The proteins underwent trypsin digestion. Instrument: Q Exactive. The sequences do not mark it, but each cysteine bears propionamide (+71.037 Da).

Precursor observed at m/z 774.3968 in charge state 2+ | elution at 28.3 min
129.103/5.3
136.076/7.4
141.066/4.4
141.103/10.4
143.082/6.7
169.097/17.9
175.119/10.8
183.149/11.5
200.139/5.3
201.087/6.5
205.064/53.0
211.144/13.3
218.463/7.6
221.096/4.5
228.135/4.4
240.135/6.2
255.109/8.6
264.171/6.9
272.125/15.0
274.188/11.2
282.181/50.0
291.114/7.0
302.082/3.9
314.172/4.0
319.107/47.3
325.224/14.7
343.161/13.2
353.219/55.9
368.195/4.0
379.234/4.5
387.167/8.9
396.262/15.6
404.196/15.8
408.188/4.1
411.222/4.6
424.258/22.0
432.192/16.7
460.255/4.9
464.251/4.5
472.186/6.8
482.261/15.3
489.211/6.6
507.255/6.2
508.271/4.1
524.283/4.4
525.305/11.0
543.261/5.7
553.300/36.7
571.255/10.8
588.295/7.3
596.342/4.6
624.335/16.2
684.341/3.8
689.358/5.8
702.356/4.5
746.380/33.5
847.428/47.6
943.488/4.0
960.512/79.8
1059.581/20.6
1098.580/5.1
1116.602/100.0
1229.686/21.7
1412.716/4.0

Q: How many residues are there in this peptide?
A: Residues: 15.

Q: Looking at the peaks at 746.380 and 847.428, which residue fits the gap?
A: Gap: 101.048 | Match: threonine (T) | Residue mass: 101.048

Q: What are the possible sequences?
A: M(ox)GNIGVLTGSQGEIR (confidence 99%)

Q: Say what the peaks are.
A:
141.066 b2-CH4SO
175.119 y1
200.139 NI-CO internal
205.064 b2
228.135 NI internal
255.109 b3-CH4SO
291.114 a3
302.082 b3-NH3
319.107 b3
368.195 b4-CH4SO
404.196 a4
432.192 b4
472.186 b5-NH3
489.211 b5
524.283 b6-CH4SO
571.255 b6-NH3
684.341 b7-NH3
689.358 y6
746.380 y7
847.428 y8
943.488 y9-NH3
960.512 y9
1059.581 y10
1116.602 y11
1229.686 y12

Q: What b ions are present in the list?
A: b2, b3, b4 and b5.